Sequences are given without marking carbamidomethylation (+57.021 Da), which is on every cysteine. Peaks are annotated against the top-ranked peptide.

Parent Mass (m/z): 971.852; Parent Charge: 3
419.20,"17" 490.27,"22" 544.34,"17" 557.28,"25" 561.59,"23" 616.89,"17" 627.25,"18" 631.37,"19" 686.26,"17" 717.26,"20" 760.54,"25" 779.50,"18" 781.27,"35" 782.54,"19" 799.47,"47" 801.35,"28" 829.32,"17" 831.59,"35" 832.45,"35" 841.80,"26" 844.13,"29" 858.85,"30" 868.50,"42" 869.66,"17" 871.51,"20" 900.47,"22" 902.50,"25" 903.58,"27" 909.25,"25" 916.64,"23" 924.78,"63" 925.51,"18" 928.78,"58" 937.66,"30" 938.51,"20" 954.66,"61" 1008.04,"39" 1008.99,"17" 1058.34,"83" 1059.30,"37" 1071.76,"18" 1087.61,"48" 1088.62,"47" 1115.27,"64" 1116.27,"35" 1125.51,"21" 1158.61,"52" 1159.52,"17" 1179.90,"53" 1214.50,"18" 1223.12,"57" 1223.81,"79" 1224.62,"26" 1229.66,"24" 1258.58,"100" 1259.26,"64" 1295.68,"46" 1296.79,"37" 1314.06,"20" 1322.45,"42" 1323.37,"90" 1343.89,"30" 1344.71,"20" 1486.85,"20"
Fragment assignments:
1258.58	y28(2+)
1058.34	y24(2+)
924.78	y30(3+)
928.78	y21(2+)
1158.61	y13
1087.61	y12
799.47	b8
1322.45	y29(2+)
831.59	y9
1343.89	y15
902.50	y10
557.28	b6
760.54	y8
1229.66	y14
561.59	y6
900.47	b9
490.27	y5
1344.71	y15+i
419.20	y4
544.34	y6-NH3 or y12(2+)
686.26	b7
1159.52	y13+i
Proposed sequence: AAKQASEITASGIEAAANAAGQAAAQAASGKK
How sure: 99%
Elemental formula: C120H205N39O45
Theoretical neutral mass: 2912.4952 Da
Share of listed intensity explained: 37%
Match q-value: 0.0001
Precursor neutral mass: 2912.534 Da
Residues whose order the peaks leave open: A5-S6, A10-S11, G12-A17, G21-Q22, A25-Q26, S29-K32

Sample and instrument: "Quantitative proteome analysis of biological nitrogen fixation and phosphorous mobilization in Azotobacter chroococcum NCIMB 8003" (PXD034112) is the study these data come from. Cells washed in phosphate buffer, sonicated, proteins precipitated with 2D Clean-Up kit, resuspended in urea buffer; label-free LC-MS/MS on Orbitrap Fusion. Conditions of this sample: organism: Azotobacter chroococcum; strain: NCIMB 8003; material: cells. The proteins were cleaved with trypsin. Tandem mass spectra were obtained on Orbitrap Fusion by means of CID fragmentation. Low-resolution MS/MS; allow 0.5 m/z on fragment masses.